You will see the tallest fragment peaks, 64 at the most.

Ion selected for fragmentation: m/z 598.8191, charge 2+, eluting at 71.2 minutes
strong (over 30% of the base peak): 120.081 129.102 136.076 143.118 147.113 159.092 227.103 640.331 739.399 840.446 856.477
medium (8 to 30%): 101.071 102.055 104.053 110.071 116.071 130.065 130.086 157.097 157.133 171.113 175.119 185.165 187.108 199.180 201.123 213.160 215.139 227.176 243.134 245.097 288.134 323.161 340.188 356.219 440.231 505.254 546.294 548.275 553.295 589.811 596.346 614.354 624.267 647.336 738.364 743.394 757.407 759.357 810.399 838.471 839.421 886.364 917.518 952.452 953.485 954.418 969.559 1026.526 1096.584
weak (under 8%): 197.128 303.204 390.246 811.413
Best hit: GLWTVSYSGVK (confidence 0.99)
Mods: none; Matched intensity: 44%; Cleavages seen: 7 of 10; Measured neutral mass: 1195.624 Da; Stretches of unproven order: G1-L2, Y7-S8, G9-V10
Peaks accounted for: 129.102: y1-18, 130.086: y1-17, 136.076: Y immonium, 143.118: a2, 147.113: y1, 159.092: W immonium, 171.113: b2, 303.204: y3, 440.231: b4-18, 505.254: y9-17^2, 553.295: y5, 589.811: p-18^2, 640.331: y6, 739.399: y7, 840.446: y8, 1026.526: y9

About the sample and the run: The digesting enzyme was trypsin. MS2 spectra: HCD, acquired on Orbitrap Exploris 480.